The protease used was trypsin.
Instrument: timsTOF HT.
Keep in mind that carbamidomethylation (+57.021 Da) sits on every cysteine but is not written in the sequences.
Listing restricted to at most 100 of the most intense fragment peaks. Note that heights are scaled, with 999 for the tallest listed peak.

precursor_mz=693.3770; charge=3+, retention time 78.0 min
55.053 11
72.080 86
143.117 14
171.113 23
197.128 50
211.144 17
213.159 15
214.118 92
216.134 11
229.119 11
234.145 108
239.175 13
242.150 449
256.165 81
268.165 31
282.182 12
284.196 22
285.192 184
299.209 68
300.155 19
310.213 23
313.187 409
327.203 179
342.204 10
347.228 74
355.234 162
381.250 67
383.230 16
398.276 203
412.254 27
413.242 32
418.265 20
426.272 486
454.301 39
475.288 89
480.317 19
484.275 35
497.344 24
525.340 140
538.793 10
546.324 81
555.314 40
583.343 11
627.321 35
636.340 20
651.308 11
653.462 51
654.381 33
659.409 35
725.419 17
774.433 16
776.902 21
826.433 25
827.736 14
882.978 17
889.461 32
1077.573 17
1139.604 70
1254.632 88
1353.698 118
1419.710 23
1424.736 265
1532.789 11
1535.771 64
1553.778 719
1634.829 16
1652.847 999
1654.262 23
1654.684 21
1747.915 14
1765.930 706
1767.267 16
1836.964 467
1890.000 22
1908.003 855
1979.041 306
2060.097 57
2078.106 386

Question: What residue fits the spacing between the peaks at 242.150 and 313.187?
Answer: The spacing of 71.037 matches alanine (A), whose residue mass is 71.037.

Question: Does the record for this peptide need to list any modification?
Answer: Yes, report deamidation on N10.

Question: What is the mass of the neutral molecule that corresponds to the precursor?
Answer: Multiplying (m/z − 1.00728) by 3 gives a neutral mass of 2077.109 Da.

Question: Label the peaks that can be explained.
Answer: 72.08 Imm-V; 143.12 a2; 171.11 b2; 213.16 int. LV; 214.12 int. AAA; 216.13 y2-H2O; 229.12 int. VE; 234.15 y2; 242.15 b3; 256.17 int. AAL; 284.20 int. ALV; 285.19 a4; 300.16 int. VEA; 313.19 b4; 327.20 int. AAAL; 342.20 int. LVE; 347.23 y3; 355.23 int. AALV; 398.28 a5; 413.24 int. ALVE; 418.27 y4; 426.27 b5; 475.29 y5; 497.34 a6; 525.34 b6; 538.79 b11²⁺; 546.32 y6; 654.38 b7; 659.41 y7; 725.42 b8; 774.43 y8; 889.46 y9; 1139.60 y11; 1254.63 y12; 1353.70 y13; 1419.71 b14; 1424.74 y14; 1532.79 b15; 1535.77 y15-H2O; 1553.78 y15; 1634.83 y16-H2O; 1652.85 y16; 1747.92 y17-H2O; 1765.93 y17; 1836.96 y18; 1890.00 y19-H2O; 1908.00 y19; 1979.04 y20; 2078.11 prec

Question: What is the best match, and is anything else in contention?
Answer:
#1 VAAALVEAVN[Deamidated]HIDDIAGALSK	98%